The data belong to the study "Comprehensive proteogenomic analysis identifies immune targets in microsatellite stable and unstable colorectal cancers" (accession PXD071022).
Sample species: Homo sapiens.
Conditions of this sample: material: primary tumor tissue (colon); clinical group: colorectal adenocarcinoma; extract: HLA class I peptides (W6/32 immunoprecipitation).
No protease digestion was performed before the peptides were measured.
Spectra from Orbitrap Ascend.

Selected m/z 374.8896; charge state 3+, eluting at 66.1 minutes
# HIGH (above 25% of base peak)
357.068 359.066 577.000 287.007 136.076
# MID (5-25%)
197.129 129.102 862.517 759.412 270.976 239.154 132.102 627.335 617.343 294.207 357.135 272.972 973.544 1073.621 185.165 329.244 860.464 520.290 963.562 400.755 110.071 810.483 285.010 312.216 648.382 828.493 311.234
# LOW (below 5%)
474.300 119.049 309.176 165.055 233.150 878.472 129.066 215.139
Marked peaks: 132.10: y1, 136.08: immonium Y, 215.14: y2-H2O, 233.15: y2, 520.29: b4, 648.38: b5, 759.41: b6-H2O, 973.54: b8-H2O
Possible peptides:
1) YSRLKELTL - firm, 99%
Elemental formula: C51H87N13O15 | Theoretical neutral mass: 1121.6445 Da | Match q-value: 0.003 | Protein match: Monocyte differentiation antigen CD14 (CD14, P08571) | Position in protein: 115-123 | Observed mass: 1121.647 Da | Order not fixed by the main ion series: Y1-L4, E6-L7